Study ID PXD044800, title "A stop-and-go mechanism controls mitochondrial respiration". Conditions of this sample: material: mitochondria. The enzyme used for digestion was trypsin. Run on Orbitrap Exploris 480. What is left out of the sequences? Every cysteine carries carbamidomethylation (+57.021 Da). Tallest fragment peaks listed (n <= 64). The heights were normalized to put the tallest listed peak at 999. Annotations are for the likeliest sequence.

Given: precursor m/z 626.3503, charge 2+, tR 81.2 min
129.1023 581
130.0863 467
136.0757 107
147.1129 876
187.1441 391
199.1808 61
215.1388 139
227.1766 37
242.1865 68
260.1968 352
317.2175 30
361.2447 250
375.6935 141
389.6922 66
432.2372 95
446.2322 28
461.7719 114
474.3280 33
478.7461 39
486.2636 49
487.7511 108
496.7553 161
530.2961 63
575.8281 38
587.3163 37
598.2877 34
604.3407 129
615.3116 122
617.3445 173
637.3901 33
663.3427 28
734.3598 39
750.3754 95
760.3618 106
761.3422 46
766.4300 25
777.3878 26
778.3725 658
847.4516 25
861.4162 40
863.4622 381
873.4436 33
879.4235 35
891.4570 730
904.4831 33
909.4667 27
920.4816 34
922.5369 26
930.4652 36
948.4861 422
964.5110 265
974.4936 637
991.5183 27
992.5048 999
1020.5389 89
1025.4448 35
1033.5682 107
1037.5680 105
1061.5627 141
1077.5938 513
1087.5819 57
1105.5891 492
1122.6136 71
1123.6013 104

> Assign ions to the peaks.
- 992.5048: b(8)
- 147.1129: y(1)
- 891.4570: b(7)
- 778.3725: b(6)
- 974.4936: b(8)-H2O
- 129.1023: y(1)-H2O
- 1077.5938: a(9)
- 1105.5891: b(9)
- 130.0863: y(1)-NH3
- 187.1441: a(2)
- 863.4622: a(7)
- 260.1968: y(2)
- 964.5110: a(8)
- 361.2447: y(3)
- 617.3445: precursor-H2O++
- 496.7553: b(8)++
- 215.1388: b(2)
- 615.3116: b(5)
- 461.7719: y(7)++
- 487.7511: b(8)-H2O++
- 136.0757: imm(Y)
- 760.3618: b(6)-H2O
- 1037.5680: y(8)
- 750.3754: a(6)
- 1020.5389: y(8)-NH3
- 242.1865: y(2)-H2O
- 389.6922: b(6)++
- 1087.5819: b(9)-H2O
- 486.2636: b(4)
- 761.3422: b(6)-NH3
- 575.8281: y(9)++
- 587.3163: a(5)
- 598.2877: b(5)-NH3
- 637.3901: y(5)
- 873.4436: b(7)-H2O
- 474.3280: y(4)
- 446.2322: b(7)++
- 922.5369: y(7)
- 766.4300: y(6)

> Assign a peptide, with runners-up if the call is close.
TLDREYITLK
Chance of being right: 0.99
Not ruled out: none